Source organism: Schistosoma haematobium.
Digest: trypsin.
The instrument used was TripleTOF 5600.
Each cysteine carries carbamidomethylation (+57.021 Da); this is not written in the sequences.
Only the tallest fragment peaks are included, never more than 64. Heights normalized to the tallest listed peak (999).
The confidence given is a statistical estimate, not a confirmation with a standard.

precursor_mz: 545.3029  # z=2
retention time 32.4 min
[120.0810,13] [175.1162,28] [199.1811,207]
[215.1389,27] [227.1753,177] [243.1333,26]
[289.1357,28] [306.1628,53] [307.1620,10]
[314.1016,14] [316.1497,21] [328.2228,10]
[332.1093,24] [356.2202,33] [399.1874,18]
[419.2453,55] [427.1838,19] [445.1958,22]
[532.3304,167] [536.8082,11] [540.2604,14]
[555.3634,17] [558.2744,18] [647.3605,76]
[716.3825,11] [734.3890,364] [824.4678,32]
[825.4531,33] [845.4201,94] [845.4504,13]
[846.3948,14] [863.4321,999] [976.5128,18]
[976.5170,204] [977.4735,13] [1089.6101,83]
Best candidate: LLESDLIMR
Conf.: 99%
Lower-ranked matches: none close
Molecular formula: C47H84N12O15S
Calculated monoisotopic mass: 1088.5900 Da
Matched intensity: 84%
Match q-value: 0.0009
Order not fixed by the main ion series: none
Peak annotations: 175.12: y1, 199.18: a2, 215.14: LE-CO internal, 227.18: b2, 243.13: LE internal, 289.14: y2-NH3, 306.16: y2, 314.10: ESD-H2O internal, 316.15: SDL internal, 328.22: a3, 332.11: ESD internal, 356.22: b3, 419.25: y3, 445.20: LESD internal, 532.33: y4, 540.26: b5-H2O, 558.27: b5, 647.36: y5, 716.38: y6-H2O, 734.39: y6, 845.42: y7-H2O, 846.39: y7-NH3, 863.43: y7, 976.51: y8